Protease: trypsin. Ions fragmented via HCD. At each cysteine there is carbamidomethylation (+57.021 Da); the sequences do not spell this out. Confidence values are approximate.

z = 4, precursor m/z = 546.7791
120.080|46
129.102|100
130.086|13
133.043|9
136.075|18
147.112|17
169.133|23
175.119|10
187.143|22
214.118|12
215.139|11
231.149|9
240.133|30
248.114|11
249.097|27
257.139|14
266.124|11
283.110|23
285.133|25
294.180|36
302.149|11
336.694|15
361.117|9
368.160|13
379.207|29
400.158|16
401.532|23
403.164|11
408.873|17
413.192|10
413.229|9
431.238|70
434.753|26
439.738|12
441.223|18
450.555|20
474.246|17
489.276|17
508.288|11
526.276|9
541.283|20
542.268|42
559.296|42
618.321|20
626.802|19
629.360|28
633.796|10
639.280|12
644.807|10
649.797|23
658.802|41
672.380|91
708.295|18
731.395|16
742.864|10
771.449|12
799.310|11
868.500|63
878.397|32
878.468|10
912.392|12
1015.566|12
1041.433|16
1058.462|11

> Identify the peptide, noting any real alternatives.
{"M[Oxidation]YKAECLEKFPVIQHFK": 0.99}

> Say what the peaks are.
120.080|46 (imm F)
129.102|100 (y1-18)
130.086|13 (y1-17)
133.043|9 (imm C(cam))
136.075|18 (imm Y)
147.112|17 (y1)
169.133|23 (unknown)
175.119|10 (unknown)
187.143|22 (unknown)
214.118|12 (unknown)
215.139|11 (unknown)
231.149|9 (unknown)
240.133|30 (unknown)
248.114|11 (unknown)
249.097|27 (unknown)
257.139|14 (int. HF-28)
266.124|11 (int. QH)
283.110|23 (a2)
285.133|25 (int. HF)
294.180|36 (y2)
302.149|11 (unknown)
336.694|15 (y5(2+))
361.117|9 (int. AEC)
368.160|13 (unknown)
379.207|29 (int. IQH)
400.158|16 (b6(2+))
401.532|23 (unknown)
403.164|11 (int. ECL)
408.873|17 (unknown)
413.192|10 (int. QHF)
413.229|9 (y3-18)
431.238|70 (y3)
434.753|26 (y7(2+))
439.738|12 (unknown)
441.223|18 (unknown)
450.555|20 (unknown)
474.246|17 (unknown)
489.276|17 (unknown)
508.288|11 (y8(2+))
526.276|9 (int. IQHF)
541.283|20 (y4-18)
542.268|42 (unknown)
559.296|42 (y4)
618.321|20 (unknown)
626.802|19 (unknown)
629.360|28 (unknown)
633.796|10 (unknown)
639.280|12 (b5)
644.807|10 (unknown)
649.797|23 (b10-18(2+))
658.802|41 (b10(2+))
672.380|91 (y5)
708.295|18 (unknown)
731.395|16 (unknown)
742.864|10 (unknown)
771.449|12 (y6)
799.310|11 (b6)
868.500|63 (y7)
878.397|32 (unknown)
878.468|10 (unknown)
912.392|12 (b7)
1015.566|12 (y8)
1041.433|16 (b8)
1058.462|11 (unknown)

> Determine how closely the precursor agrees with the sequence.
Expected m/z 546.7800; deviation -1.6 ppm.

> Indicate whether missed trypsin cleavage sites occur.
n = 2; after K3 and K9.

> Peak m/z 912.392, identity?
The identity of the m/z 912.392 peak is b7: the first 7 residues (MYKAECL), charge 1+.